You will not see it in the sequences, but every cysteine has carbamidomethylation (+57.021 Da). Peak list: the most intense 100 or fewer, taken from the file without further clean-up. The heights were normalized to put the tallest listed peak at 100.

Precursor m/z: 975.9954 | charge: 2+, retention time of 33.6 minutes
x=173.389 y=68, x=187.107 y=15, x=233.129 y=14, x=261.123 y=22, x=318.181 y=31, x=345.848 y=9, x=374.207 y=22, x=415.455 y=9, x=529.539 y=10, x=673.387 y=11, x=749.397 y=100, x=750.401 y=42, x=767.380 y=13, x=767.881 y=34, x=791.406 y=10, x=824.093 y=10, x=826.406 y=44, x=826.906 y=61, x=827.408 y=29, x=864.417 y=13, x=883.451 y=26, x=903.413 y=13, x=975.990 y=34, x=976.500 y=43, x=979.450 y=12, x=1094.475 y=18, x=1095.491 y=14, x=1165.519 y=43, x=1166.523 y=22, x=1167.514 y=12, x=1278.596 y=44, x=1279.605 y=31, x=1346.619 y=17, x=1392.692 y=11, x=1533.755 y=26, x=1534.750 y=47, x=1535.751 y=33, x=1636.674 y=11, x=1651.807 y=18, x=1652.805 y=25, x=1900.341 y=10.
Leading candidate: SVLPYLIADDDPGYKER
Estimated confidence: almost certain, 99%
Not ruled out: nothing close
Mods: none | Precursor mass error: +1.4 ppm | Bond coverage: 8 of 16 | Protein match: Fumarate reductase iron-sulfur subunit (sdhB, A0A0D8FTF3) | Organism: Ferrimicrobium acidiphilum | Order taken from the database: S1-V2, P4-L6, P12-R17
Ions assigned: 749.397 = y6; 864.417 = y7; 979.450 = y8; 1094.475 = y9; 1165.519 = y10; 1278.596 = y11; 1651.807 = y14; 826.406 = y14^2+; 187.107 = b2; 673.387 = b6; 975.990 = parent^2+; 374.207 = int LPY; 750.401 = y6 isotope; 826.906 = y14^2+ isotope; 827.408 = y14^2+ 2nd isotope; 976.500 = parent^2+ isotope; 1166.523 = y10 isotope; 1279.605 = y11 isotope; 1652.805 = y14 isotope

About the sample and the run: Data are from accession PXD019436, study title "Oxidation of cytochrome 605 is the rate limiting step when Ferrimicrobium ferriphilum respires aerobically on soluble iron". Taxon: Ferrimicrobium acidiphilum DSM 19497. The sample: run type: fraction series; strain: DSM 19497; material: cells; fraction: basic reverse phase fraction 10. Protein cleavage by trypsin. The fragmentation method was HCD, and the measurements were made on Orbitrap Fusion.